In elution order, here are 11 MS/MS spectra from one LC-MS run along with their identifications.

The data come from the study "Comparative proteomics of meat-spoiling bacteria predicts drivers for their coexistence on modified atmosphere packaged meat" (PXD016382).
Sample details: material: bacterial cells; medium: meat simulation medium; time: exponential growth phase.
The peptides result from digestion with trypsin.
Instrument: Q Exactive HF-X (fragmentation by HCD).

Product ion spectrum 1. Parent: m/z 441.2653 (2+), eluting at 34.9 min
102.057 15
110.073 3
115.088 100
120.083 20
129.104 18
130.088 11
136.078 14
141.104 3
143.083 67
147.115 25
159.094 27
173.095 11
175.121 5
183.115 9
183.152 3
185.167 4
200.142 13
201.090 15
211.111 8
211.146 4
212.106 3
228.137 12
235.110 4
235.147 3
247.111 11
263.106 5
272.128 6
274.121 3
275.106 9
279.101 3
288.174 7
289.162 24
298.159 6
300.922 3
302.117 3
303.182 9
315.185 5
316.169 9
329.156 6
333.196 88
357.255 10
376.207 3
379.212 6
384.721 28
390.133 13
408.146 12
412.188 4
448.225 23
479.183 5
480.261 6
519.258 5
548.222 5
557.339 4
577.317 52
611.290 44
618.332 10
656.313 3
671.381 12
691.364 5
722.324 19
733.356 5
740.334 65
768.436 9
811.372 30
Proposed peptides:
* LPNAEPLK, 0.90
PTMs: none; Precursor error: +16.1 ppm
Peak identities: 384.72 is y7++, 147.12 is y1+, 129.10 is y1-H2O+, 102.06 is Imm-E, 671.38 is y6+, 130.09 is y1-NH3+, 357.26 is y3+, 768.44 is y7+, 557.34 is y5+, 211.15 is b2+, 376.21 is y7-NH3++, 183.15 is a2+

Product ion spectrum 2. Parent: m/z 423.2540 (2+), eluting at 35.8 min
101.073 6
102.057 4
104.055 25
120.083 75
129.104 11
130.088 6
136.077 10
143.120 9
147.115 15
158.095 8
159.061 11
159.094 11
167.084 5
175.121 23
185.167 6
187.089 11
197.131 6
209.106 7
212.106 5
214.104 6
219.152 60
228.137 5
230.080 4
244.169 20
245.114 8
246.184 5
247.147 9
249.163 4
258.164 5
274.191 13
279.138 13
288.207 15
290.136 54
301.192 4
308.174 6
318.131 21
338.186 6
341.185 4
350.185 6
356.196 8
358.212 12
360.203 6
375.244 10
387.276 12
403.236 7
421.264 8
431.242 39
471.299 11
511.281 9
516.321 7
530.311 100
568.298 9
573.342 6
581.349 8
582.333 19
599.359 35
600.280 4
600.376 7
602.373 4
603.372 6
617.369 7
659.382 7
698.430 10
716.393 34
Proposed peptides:
* FVQINPK, 0.99
PTMs: none; Precursor error: +15.1 ppm
Peak identities: 120.08 is Imm-F, 219.15 is a2+, 599.36 is y5+, 244.17 is y2+, 582.33 is y5-NH3+, 147.12 is y1+, 358.21 is y3+, 129.10 is y1-H2O+, 471.30 is y4+, 698.43 is y6+, 247.15 is b2+, 356.20 is int QIN, 130.09 is y1-NH3+, 101.07 is Imm-Q, 341.19 is y3-NH3+
Another precursor seems to contribute: MWVANAR (2+, m/z 424.22): 175.12 is y1+, 318.13 is b2+, 360.20 is y3+, 431.24 is y4+, 530.31 is y5+, 716.39 is y6+

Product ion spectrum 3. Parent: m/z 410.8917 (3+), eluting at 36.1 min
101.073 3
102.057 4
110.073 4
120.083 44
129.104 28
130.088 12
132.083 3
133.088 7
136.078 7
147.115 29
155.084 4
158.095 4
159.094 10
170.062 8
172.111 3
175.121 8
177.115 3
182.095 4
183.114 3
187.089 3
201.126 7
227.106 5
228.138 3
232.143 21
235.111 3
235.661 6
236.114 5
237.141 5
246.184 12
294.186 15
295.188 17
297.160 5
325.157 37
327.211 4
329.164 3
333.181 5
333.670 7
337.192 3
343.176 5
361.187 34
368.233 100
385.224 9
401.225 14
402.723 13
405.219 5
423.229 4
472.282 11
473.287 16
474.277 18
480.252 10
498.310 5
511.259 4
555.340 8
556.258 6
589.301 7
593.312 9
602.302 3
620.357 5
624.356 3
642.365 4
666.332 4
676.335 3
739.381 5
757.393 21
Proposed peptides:
* LRDIGSDLEGR, 0.99
PTMs: none; Precursor error: +13.7 ppm
Peak identities: 361.19 is y3+, 757.39 is b7+, 232.14 is y2+, 474.28 is y4+, 385.22 is b3+, 175.12 is y1+, 589.30 is y5+, 343.18 is y3-H2O+, 498.31 is b4+, 739.38 is b7-H2O+, 405.22 is parent-NH3+++, 158.10 is y1-NH3+, 102.06 is Imm-E, 642.37 is b6+, 624.36 is b6-H2O+, 676.34 is y6+

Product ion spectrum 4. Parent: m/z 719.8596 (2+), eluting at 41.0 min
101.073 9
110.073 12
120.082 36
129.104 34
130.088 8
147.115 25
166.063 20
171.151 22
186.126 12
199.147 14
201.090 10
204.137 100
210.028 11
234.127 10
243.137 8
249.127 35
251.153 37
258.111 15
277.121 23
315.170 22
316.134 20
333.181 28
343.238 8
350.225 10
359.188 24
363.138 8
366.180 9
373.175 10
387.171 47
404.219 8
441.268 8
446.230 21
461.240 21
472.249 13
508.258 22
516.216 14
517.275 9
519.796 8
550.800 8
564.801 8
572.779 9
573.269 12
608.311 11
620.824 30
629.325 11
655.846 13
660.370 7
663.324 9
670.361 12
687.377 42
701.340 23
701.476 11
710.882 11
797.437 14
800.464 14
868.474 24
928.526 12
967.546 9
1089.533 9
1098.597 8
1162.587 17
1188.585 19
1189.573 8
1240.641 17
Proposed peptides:
* FESM(ox)QIGLASPDK, 0.99
PTMs: oxidation on M4; Precursor error: +16.4 ppm
Peak identities: 687.38 is y7+, 120.08 is Imm-F, 249.13 is a2+, 129.10 is y1-H2O+, 147.12 is y1+, 277.12 is b2+, 446.23 is y4+, 1162.59 is y11+, 800.46 is y8+, 928.53 is y9+, 670.36 is y7-NH3+, 517.28 is y5+, 101.07 is Imm-Q, 130.09 is y1-NH3+, 1098.60 is y11-CH4SO+, 363.14 is int SM(ox)Q

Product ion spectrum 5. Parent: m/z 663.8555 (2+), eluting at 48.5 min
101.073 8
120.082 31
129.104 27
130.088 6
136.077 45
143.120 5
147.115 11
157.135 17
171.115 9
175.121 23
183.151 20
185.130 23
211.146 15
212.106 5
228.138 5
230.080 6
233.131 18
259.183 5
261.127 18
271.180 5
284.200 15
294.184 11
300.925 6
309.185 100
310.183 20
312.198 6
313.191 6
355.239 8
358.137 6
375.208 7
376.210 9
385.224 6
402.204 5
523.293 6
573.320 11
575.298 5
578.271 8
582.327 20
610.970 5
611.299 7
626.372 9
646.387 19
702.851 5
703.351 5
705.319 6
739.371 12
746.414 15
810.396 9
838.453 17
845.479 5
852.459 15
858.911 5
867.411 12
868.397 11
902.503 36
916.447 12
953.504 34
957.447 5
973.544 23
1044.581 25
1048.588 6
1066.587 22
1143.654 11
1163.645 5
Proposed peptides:
* YPLTLTDNVYK, 0.90
PTMs: none; Precursor error: +7.3 ppm
Peak identities: 136.08 is Imm-Y, 953.50 is y8+, 129.10 is y1-H2O+, 1066.59 is y9+, 310.18 is y2+, 582.33 is y10++, 261.13 is b2+, 233.13 is a2+, 852.46 is y7+, 739.37 is y6+, 294.18 is int PLT-H2O, 573.32 is y10-H2O++, 147.12 is y1+, 312.20 is int PLT, 523.29 is y4+, 1048.59 is y9-H2O+, 130.09 is y1-NH3+, 1163.65 is y10+
Another precursor seems to contribute: AIVAAGVEEVTIR (2+, m/z 664.39): 175.12 is y1+, 185.13 is b2+, 284.20 is b3+, 355.24 is b4+, 746.41 is y6+, 845.48 is y7+, 902.50 is y8+, 973.54 is y9+, 1044.58 is y10+, 1143.65 is y11+

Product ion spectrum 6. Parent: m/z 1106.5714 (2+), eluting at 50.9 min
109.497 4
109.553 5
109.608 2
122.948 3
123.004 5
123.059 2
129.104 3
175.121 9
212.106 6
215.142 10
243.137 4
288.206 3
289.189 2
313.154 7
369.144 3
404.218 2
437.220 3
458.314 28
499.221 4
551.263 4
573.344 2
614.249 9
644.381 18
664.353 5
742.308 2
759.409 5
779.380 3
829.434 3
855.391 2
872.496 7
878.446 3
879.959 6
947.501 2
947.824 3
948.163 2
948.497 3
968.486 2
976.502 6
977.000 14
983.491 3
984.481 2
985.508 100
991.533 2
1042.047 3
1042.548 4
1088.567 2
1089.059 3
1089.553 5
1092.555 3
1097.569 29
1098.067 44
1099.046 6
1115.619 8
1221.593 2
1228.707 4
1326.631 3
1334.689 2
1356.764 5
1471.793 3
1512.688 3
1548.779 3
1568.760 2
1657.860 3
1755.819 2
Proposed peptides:
* EIPNTGEDQLKDLDADGIIR, 0.99
PTMs: none; Precursor error: +11.9 ppm
Peak identities: 985.51 is y18++, 1098.07 is parent-NH3++, 1097.57 is parent-H2O++, 458.31 is y4+, 644.38 is y6+, 977.00 is y18-NH3++, 215.14 is a2+, 175.12 is y1+, 614.25 is int PNTGED, 1115.62 is y10+, 872.50 is y8+, 313.15 is int PNT, 212.11 is int PN, 976.50 is y18-H2O++, 879.96 is y16++, 759.41 is y7+, 1356.76 is y12+, 499.22 is int PNTGE, 1042.55 is y19++ M+1, 1228.71 is y11+, 243.14 is b2+, 1657.86 is y15+, 1471.79 is y13+, 829.43 is y15++, 1042.05 is y19++, 288.21 is y2+, 573.34 is y5+, 1568.76 is b14+

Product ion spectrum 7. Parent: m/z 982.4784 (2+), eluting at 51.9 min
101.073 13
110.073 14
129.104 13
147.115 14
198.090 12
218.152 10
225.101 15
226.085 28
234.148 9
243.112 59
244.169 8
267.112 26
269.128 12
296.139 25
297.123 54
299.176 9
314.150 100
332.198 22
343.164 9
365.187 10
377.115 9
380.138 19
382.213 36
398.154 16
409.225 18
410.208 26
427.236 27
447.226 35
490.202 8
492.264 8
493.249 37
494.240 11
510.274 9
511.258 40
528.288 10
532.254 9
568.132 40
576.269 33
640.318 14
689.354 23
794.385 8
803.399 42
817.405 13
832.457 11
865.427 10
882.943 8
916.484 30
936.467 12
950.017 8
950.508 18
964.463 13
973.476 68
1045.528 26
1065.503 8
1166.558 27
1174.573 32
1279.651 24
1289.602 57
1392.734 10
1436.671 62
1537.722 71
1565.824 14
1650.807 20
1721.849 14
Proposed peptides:
* QNALTFDEELNLEDNAK, 0.99
PTMs: none; Precursor error: +12.8 ppm
Peak identities: 314.15 is b3+, 1537.72 is y13+, 973.48 is parent-H2O++, 1436.67 is y12+, 243.11 is b2+, 1289.60 is y11+, 297.12 is b3-NH3+, 803.40 is y7+, 511.26 is b5-NH3+, 447.23 is y4+, 576.27 is y5+, 1174.57 is y10+, 916.48 is y8+, 226.09 is b2-NH3+, 427.24 is b4+, 1045.53 is y9+, 410.21 is b4-NH3+, 296.14 is b3-H2O+, 689.35 is y6+, 332.20 is y3+, 1650.81 is y14+, 409.23 is b4-H2O+, 225.10 is b2-H2O+, 147.12 is y1+, 1721.85 is y15+, 129.10 is y1-H2O+, 101.07 is a1+, 528.29 is b5+, 218.15 is y2+, 510.27 is b5-H2O+, 299.18 is int NAL

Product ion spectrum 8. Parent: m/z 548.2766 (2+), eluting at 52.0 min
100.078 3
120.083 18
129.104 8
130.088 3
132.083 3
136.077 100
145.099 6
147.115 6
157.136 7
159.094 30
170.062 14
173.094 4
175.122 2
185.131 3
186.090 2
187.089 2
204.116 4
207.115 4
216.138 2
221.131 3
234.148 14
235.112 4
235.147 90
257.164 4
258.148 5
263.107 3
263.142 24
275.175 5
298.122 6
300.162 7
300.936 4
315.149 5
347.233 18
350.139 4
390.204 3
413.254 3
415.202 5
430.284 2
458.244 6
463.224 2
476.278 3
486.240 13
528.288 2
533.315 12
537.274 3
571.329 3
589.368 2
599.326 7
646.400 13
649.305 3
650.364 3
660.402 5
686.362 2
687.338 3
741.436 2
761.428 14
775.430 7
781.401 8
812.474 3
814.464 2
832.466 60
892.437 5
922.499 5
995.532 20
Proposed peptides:
* WQMLFDQK, 0.99
PTMs: none; Precursor error: +15.3 ppm
Peak identities: 159.09 is Imm-W, 120.08 is Imm-F, 781.40 is y6+, 129.10 is y1-H2O+, 147.12 is y1+, 298.12 is b2-NH3+, 275.18 is y2+, 258.15 is y2-NH3+, 892.44 is y7-NH3+, 315.15 is b2+, 257.16 is y2-H2O+, 537.27 is y4+, 390.20 is y3+, 650.36 is y5+, 130.09 is y1-NH3+
Another precursor seems to contribute: VYADLWLSK (2+, m/z 547.81): 234.15 is y2+, 263.14 is b2+, 347.23 is y3+, 533.32 is y4+, 646.40 is y5+, 761.43 is y6+, 832.47 is y7+, 995.53 is y8+

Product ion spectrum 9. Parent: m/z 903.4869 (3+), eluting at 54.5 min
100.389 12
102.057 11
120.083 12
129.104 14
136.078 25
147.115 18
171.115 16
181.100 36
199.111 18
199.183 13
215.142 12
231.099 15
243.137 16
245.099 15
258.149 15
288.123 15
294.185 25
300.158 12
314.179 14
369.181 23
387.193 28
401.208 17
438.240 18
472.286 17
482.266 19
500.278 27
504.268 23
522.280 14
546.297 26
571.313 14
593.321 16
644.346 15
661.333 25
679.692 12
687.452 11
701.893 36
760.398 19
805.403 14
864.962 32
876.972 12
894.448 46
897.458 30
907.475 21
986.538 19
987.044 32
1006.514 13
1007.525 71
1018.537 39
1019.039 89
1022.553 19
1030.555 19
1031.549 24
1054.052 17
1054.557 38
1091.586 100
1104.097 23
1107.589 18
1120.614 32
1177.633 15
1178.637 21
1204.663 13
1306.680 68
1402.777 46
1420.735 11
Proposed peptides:
* RITGTDSYLIGEPTLPENSLLYQK, 0.90
PTMs: none; Precursor error: +11.8 ppm
Peak identities: 1091.59 is y9+, 1007.53 is b9+, 1306.68 is b12+, 894.45 is b8+, 1402.78 is y12+, 701.89 is y12++, 1120.61 is b10+, 546.30 is y9++, 136.08 is Imm-Y, 504.27 is b9++, 1178.64 is b11+ M+1, 147.12 is y1+, 438.24 is y3+, 644.35 is b6+, 1177.63 is b11+, 258.15 is y2-NH3+, 129.10 is y1-H2O+, 1204.66 is y10+, 300.16 is int IGE, 102.06 is Imm-E
Another precursor seems to contribute: VGTEIVAPM(ox)VGTVYLQPKPDAPMFK (3+, m/z 902.16): 294.19 is y2+, 387.19 is b4+, 500.28 is b5+, 522.28 is y4+, 593.32 is y5+, 805.40 is y7+, 1030.56 is y9+

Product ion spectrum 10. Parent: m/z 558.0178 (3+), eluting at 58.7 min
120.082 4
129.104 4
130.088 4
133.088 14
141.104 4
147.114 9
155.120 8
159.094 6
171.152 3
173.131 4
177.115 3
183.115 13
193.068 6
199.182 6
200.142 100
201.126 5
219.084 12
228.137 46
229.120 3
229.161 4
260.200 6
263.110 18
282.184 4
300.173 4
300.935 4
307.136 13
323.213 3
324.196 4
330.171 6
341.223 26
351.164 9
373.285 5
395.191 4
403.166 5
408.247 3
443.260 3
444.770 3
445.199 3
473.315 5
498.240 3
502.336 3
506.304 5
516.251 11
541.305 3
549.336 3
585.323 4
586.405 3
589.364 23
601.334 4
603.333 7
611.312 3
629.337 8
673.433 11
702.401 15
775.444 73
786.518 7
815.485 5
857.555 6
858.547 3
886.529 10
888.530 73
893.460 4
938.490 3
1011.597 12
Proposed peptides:
* RFPTTVLALSLVQVK, 0.90
PTMs: none; Precursor error: +13.9 ppm
Peak identities: 702.40 is b6+, 673.43 is y6+, 886.53 is b8+, 147.11 is y1+, 786.52 is y7+, 603.33 is b5+, 857.56 is y8+, 815.49 is b7+, 473.32 is y4+, 129.10 is y1-H2O+, 130.09 is y1-NH3+, 120.08 is Imm-F, 585.32 is b5-H2O+, 229.16 is y2-NH3+, 586.41 is y5+, 408.25 is b7++

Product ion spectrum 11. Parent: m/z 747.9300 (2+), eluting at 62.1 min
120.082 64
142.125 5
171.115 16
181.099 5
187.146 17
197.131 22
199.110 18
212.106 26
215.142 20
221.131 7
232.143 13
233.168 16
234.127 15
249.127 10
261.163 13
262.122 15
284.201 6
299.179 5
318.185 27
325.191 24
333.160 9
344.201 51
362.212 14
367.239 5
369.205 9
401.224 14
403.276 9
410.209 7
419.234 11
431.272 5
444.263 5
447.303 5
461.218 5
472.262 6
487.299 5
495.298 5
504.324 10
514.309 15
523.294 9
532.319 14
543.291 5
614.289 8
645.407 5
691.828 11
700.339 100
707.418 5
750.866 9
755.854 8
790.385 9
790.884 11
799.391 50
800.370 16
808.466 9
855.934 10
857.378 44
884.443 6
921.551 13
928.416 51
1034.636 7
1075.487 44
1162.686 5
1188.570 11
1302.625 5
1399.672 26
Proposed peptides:
* NFAQILTFGTLAAK, 0.90
PTMs: none; Precursor error: +14.2 ppm
Peak identities: 120.08 is Imm-F, 234.13 is a2+, 262.12 is b2+, 921.55 is y9+, 333.16 is b3+, 808.47 is y8+, 1034.64 is y10+, 461.22 is b4+, 1162.69 is y11+, 707.42 is y7+